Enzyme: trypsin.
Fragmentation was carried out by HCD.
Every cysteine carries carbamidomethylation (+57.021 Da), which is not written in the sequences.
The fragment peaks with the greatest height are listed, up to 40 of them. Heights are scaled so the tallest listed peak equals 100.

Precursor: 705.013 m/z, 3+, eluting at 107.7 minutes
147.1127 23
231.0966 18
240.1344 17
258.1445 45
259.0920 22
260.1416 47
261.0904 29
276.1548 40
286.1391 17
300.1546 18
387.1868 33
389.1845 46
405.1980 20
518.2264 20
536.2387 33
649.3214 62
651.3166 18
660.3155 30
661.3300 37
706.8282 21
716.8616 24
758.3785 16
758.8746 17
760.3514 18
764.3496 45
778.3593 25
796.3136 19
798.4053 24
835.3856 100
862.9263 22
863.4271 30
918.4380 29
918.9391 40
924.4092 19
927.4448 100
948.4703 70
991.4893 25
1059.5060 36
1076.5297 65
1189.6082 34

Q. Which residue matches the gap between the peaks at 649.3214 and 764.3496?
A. Observed difference: 115.0282. Matching residue: aspartate (D). Residue mass: 115.0269.

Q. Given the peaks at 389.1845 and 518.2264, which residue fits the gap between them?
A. Gap 129.0419: glutamate (E), residue mass 129.0426.

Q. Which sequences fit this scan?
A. MKEEYDKIQIADLMEEK
Probability correct: 0.99
Alternatives: n/a

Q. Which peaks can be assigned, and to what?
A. 147.1127: y1, 276.1548: y2, 405.1980: y3, 536.2387: y4, 649.3214: y5, 764.3496: y6, 835.3856: y7, 948.4703: y8, 1076.5297: y9, 1189.6082: y10, 716.8616: y12(2+), 798.4053: y13(2+), 862.9263: y14(2+), 927.4448: y15(2+), 991.4893: y16(2+), 661.3300: y16(3+), 260.1416: b2, 389.1845: b3, 518.2264: b4, 796.3136: b6, 924.4092: b7, 258.1445: y2-H2O, 387.1868: y3-H2O, 1059.5060: y9-NH3, 918.4380: y15-H2O(2+), 918.9391: y15-NH3(2+), 231.0966: int EE-CO, 259.0920: int EE, 261.0904: int ME, 300.1546: int IAD, 863.4271: y14(2+) M+1